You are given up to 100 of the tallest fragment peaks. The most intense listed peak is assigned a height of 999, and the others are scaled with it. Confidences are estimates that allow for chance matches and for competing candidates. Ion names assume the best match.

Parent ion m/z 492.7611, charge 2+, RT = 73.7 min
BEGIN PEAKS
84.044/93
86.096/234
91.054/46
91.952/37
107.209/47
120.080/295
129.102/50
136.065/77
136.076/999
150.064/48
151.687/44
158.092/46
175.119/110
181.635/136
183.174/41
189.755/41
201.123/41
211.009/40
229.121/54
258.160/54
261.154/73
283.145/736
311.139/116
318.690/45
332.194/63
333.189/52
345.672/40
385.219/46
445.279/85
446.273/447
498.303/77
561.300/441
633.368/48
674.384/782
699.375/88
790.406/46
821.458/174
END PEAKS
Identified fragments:
* 175.119 = y_1
* 333.189 = y_3
* 446.273 = y_4
* 561.300 = y_5
* 674.384 = y_6
* 821.458 = y_7
* 311.139 = b_2
* 158.092 = y_1-NH3
* 283.145 = a_2
* 201.123 = int(IS)
* 86.096 = immonium L/I
* 120.080 = immonium F
* 136.076 = immonium Y
Candidates, best first:
#1 YFLDISAR: 99%
PTMs: none | Molecular formula: C46H69N11O13 | Monoisotopic mass: 983.5076 Da | Mass error: +0.0 ppm | Intensity explained: 76% | Backbone bonds with an ion: 6 of 7 | Protein: NAD(P)H-quinone oxidoreductase subunit N, chloroplastic (ndhN, Q9LVM2) | Location: 99-106 | Cleavage: one end was not made by the enzyme

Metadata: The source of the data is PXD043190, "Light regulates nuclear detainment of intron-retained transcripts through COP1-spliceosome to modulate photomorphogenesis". Material from Arabidopsis thaliana was analysed. Sample conditions: genotype: DCS2 overexpression (YFP tag); treatment: immunoprecipitation bait DCS2 (YFP tag). Proteolysis: trypsin. Instrument: Orbitrap Fusion; fragmentation: HCD.